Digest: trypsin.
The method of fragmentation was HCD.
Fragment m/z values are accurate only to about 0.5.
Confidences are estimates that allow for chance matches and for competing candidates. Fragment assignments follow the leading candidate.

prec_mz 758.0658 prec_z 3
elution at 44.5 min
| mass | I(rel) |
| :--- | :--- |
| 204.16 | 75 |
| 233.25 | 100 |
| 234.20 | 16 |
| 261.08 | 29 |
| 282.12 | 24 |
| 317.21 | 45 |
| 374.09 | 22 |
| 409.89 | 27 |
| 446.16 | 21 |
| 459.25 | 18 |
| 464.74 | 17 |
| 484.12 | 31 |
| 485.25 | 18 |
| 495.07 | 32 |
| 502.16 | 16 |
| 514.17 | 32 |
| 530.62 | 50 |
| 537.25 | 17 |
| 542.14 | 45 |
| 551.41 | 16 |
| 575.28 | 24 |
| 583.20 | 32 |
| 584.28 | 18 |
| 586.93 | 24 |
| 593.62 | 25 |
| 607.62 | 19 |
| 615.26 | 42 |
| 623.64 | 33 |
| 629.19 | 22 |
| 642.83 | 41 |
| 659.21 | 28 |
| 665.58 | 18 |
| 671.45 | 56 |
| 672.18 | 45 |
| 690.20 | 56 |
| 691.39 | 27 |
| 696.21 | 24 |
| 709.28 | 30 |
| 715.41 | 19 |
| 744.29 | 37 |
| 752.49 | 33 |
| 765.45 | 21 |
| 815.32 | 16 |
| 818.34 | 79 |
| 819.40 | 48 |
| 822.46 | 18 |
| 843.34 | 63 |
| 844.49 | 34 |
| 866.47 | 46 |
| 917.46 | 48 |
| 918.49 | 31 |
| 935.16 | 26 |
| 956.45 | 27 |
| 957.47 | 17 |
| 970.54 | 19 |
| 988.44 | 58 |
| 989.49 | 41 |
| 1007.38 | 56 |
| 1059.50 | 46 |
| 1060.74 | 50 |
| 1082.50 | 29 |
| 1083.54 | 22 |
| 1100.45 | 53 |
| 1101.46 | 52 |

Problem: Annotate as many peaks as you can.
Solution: {"y2": 204.16, "y3": 317.21, "y4": 446.16, "y5": 575.28, "y6": 690.20, "y7": 818.34, "y7 2+": 409.89, "y8": 917.46, "y8 2+": 459.25, "y9": 988.44, "y10": 1059.50, "y11 2+": 586.93, "y12 2+": 615.26, "y13 2+": 659.21, "y14 2+": 715.41, "y16 2+": 822.46, "y18 3+": 623.64, "y20 3+": 671.45, "b2": 261.08, "b5": 542.14, "b6": 629.19, "b7": 744.29, "b8": 843.34, "b9": 956.45, "b11": 1100.45, "b12 2+": 607.62, "b13 2+": 642.83, "b11-H2O": 1082.50, "a8": 815.32, "y21 3+ or b21 3+": 709.28, "y6 M+1": 691.39, "y7 M+1": 819.40, "b8 M+1": 844.49, "y8 M+1": 918.49, "b9 M+1": 957.47, "y9 M+1": 989.49, "b11-H2O M+1": 1083.54}

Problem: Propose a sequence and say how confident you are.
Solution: FLSGHSDVLSGLAAVKDEELGK
Est. probability: 99%
Next best: none close

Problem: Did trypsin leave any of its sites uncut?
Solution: 1, namely after K16.

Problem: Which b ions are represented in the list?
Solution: b2, b5, b6, b7, b8, b9, b11, b12 and b13.